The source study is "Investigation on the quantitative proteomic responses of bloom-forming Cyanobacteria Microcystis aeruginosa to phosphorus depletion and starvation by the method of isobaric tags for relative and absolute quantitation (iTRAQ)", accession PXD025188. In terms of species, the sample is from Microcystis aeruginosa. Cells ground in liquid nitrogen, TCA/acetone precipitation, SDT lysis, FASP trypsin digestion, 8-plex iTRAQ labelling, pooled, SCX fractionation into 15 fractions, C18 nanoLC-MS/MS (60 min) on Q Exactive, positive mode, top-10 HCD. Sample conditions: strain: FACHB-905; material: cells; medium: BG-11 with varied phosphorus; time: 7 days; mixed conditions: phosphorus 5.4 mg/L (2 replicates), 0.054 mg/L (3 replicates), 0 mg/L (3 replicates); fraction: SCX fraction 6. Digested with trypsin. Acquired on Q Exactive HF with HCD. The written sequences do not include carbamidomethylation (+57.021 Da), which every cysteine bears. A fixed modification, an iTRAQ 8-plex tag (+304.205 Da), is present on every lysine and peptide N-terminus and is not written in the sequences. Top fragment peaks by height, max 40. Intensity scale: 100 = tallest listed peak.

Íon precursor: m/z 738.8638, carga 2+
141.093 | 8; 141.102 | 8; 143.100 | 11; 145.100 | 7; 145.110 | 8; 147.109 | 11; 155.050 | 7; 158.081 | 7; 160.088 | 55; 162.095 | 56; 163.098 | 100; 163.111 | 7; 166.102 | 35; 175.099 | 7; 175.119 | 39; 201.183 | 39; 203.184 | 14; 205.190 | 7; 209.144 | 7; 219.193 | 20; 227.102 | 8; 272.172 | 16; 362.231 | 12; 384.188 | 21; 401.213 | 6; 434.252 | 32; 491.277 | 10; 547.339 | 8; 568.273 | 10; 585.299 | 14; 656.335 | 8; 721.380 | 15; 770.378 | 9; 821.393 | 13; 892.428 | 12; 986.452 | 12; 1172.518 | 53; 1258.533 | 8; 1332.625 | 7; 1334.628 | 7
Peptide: GESENAPSPER
Assignment confidence: 0.99
Modifications: only the fixed ones; Theoretical neutral mass: 1475.7159 Da; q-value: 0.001; Measured neutral mass: 1475.713 Da
Explained peaks:
141.093 | 8 (?); 141.102 | 8 (?); 143.100 | 11 (?); 145.100 | 7 (?); 145.110 | 8 (?); 147.109 | 11 (?); 155.050 | 7 (?); 158.081 | 7 (?); 160.088 | 55 (?); 162.095 | 56 (?); 163.098 | 100 (?); 163.111 | 7 (?); 166.102 | 35 (?); 175.099 | 7 (?); 175.119 | 39 (y1); 201.183 | 39 (?); 203.184 | 14 (?); 205.190 | 7 (?); 209.144 | 7 (?); 219.193 | 20 (?); 227.102 | 8 (?); 272.172 | 16 (?); 362.231 | 12 (b1); 384.188 | 21 (y3-NH3); 401.213 | 6 (y3); 434.252 | 32 (?); 491.277 | 10 (b2); 547.339 | 8 (?); 568.273 | 10 (y5-NH3); 585.299 | 14 (y5); 656.335 | 8 (y6); 721.380 | 15 (?); 770.378 | 9 (y7); 821.393 | 13 (b5); 892.428 | 12 (b6); 986.452 | 12 (y9); 1172.518 | 53 (?); 1258.533 | 8 (?); 1332.625 | 7 (?); 1334.628 | 7 (?)